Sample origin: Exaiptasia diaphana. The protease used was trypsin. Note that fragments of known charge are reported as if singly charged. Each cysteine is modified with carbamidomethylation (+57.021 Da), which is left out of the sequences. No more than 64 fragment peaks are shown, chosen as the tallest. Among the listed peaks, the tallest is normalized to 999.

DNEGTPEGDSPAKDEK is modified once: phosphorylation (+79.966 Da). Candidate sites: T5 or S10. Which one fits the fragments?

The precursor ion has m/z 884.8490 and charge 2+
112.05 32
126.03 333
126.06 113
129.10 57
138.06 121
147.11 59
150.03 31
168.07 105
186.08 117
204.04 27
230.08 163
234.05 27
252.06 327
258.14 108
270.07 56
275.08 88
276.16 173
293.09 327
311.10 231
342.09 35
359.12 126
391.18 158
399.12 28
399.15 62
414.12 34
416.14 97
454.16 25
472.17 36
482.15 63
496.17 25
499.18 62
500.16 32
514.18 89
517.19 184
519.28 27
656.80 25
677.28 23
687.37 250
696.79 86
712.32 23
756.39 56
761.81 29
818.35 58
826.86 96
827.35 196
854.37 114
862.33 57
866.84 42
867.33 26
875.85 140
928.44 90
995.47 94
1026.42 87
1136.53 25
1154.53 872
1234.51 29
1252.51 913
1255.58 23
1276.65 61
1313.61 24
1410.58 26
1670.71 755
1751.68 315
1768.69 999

Evidence: b5 at 517.19, y7 at 854.37 and y11 at 1252.51. Fits S10. Does not fit T5. The position is S10, as in DNEGTPEGDS[Phospho]PAKDEK.

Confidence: almost certain
Annotated peaks: 129.10 y1-H2O | 147.11 y1 | 230.08 b2 | 258.14 y2-H2O | 276.16 y2 | 342.09 b3-NH3 | 359.12 b3 | 391.18 y3 | 399.12 b4-NH3 | 399.15 int PEGD | 416.14 b4 | 499.18 b5-H2O | 500.16 b5-NH3 | 517.19 b5 | 519.28 y4 | 656.80 y13-H3PO4²⁺ | 677.28 y12²⁺ | 687.37 y6 | 696.79 y13-H2O²⁺ | 756.39 y7-H3PO4 | 854.37 y7 | 875.85 precursor-H2O²⁺ | 928.44 y9-H3PO4 | 1026.42 y9 | 1154.53 y11-H3PO4 | 1234.51 y11-H2O | 1252.51 y11 | 1255.58 y12-H3PO4 | 1410.58 y13 | 1768.69 precursor